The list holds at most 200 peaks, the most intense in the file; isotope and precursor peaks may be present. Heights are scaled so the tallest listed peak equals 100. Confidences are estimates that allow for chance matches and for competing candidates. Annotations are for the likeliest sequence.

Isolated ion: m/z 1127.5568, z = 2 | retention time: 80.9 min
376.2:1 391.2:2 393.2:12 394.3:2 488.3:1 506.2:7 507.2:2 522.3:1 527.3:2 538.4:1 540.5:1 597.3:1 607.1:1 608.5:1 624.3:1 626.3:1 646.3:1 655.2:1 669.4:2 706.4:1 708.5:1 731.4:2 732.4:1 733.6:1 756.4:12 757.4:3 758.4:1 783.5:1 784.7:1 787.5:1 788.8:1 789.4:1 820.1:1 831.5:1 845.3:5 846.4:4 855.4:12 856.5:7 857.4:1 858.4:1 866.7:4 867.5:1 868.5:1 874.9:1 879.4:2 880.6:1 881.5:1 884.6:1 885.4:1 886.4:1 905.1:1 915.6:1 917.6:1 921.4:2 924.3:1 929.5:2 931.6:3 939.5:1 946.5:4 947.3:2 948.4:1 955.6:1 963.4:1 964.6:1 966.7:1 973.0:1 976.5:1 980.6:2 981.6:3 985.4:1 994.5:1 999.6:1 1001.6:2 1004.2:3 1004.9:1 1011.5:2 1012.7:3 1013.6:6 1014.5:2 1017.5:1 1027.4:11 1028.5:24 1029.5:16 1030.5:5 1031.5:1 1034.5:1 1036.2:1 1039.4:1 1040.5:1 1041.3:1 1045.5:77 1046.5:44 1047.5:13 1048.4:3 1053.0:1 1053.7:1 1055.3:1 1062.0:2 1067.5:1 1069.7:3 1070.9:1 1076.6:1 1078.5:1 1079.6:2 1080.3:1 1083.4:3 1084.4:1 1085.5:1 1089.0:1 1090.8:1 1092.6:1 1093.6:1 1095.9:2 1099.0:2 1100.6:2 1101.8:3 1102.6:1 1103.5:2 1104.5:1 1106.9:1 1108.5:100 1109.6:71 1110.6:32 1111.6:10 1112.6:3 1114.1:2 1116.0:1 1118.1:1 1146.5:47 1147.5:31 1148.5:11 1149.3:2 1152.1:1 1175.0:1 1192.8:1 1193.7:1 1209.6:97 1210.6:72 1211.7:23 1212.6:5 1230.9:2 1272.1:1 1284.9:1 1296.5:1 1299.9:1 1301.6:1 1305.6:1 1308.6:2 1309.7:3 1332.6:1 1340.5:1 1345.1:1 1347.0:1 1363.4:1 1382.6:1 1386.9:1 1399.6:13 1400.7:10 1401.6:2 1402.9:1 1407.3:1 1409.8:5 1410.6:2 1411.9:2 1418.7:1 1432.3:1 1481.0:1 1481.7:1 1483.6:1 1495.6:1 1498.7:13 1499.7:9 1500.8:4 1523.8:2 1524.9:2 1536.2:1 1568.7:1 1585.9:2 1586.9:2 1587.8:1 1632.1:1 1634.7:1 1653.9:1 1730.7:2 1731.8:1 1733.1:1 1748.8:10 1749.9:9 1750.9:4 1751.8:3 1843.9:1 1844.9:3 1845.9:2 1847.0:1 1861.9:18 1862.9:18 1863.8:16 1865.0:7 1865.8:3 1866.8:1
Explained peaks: y10 1108.5, y11 1209.6, b9 1045.5, y11 iso1 1210.6, y10 iso1 1109.6, b10 1146.5, b9 iso1 1046.5, b10 iso1 1147.5, b9-NH3 1028.5, b17 iso1 1862.9, b17 1861.9, b9-NH3 iso1 1029.5, b13 1399.6, b14 1498.7, y7 855.4, y3 393.2, y6 756.4, b9-H2O 1027.4, y16 or b16 1748.8, b13 iso1 1400.7, b14 iso1 1499.7, y7 iso1 856.5, b7 845.3, y13 1409.8, b8 946.5, b17-NH3 1844.9, y6 iso1 757.4, b8 iso1 947.3, y5 669.4, y14 1523.8, y12 1308.6, y13 iso1 1410.6, y14 iso1 1524.9, b17-NH3 iso1 1845.9, y3 iso1 394.3
First choice: GWFDPQNTVTPGVVSYIYPN, probability 0.90
PTMs: none | Chemical formula: C106H148N24O31 | Calculated monoisotopic mass: 2253.0742 Da | Precursor error: +11.0 ppm | Share of listed intensity explained: 69% | Organism: Streptococcus agalactiae | Residues the ladder does not order: G1-Q6, P11-V13, Y16-I17, Y18-N20

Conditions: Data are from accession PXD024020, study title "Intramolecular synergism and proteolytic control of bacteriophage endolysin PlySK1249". The study's record names Streptococcus agalactiae FSL S3-026 and Streptococcus dysgalactiae subsp. equisimilis SK1249. Proteins were digested with trypsin. Fragments were measured at unit resolution, so match them within 0.5 m/z.